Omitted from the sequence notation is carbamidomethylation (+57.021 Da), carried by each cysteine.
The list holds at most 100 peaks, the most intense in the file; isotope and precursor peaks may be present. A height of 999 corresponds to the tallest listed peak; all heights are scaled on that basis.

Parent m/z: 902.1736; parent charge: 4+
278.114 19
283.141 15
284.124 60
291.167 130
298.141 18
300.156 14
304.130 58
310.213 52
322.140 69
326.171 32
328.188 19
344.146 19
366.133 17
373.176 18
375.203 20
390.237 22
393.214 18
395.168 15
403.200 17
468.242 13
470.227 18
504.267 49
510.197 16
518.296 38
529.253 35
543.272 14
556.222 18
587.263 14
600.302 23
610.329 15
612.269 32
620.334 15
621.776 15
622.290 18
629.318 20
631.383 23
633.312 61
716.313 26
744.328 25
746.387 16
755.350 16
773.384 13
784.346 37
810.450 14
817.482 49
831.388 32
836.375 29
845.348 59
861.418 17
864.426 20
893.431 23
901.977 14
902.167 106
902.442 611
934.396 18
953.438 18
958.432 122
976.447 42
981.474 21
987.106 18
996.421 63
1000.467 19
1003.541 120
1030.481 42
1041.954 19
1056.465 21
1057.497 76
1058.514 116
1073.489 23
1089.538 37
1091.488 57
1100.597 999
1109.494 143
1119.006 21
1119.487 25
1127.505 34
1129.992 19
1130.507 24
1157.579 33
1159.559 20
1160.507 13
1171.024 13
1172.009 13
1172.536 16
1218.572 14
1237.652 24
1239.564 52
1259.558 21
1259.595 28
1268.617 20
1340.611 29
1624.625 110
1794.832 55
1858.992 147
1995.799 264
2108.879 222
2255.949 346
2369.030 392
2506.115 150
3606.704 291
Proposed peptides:
* YGTVWSDYVGGTQGDLEEIFLHPGESVIQVSGK with a calcium ion in place of two protons (+37.947 Da) (unlocalised) (confidence 40%)
Neutral mass: 3604.665 Da
Peak identities: 291.17 y3, 390.24 y4, 518.30 y5, 631.38 y6, 817.48 y8, 1003.54 y10, 1100.60 y11, 1237.65 y12, 1000.47 y28³⁺, 322.14 b3, 1624.63 b15, 1995.80 b18, 2108.88 b19, 2255.95 b20, 2369.03 b21, 2506.12 b22, 610.33 y12-H2O²⁺, 304.13 b3-H2O, 403.20 b4-H2O, 284.12 int. PGE, 470.23 int. PGESV

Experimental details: Material from Mus musculus was analysed. Islets (~100 per mouse) lysed in RIPA, ethanol-precipitated, reduced/alkylated (TCEP/CAA), trypsin digested; nanoLC on 50 cm C18 column, 180 min gradient, Q Exactive Plus, top-10 data-dependent HCD, triplicate injections. Cleaved with trypsin. Note that fragments of known charge are reported as if singly charged.